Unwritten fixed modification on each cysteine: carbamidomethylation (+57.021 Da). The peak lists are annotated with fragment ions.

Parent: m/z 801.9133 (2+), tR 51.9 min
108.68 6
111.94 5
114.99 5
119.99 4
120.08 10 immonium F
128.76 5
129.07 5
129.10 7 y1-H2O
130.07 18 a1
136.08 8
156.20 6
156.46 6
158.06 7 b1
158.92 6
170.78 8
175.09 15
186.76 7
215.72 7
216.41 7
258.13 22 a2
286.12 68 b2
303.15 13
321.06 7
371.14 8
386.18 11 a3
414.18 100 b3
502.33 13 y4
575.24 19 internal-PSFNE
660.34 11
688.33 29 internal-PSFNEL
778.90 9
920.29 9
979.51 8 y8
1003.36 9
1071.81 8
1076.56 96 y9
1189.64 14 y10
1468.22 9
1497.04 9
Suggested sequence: [+26.0157]-MQQIPSFNELIEK (90%)
Theoretical neutral mass: 1601.8123 Da
Mass error: -0.2 ppm
Intensity explained: 69%
Backbone bonds with an ion: 6 of 12

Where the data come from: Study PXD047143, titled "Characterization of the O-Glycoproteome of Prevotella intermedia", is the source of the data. The sample under study is from Prevotella intermedia ATCC 25611 = DSM 20706. Recorded for this sample: strain: ATCC 25611. Proteolysis was carried out with trypsin. MS/MS acquired on Orbitrap Fusion Lumos.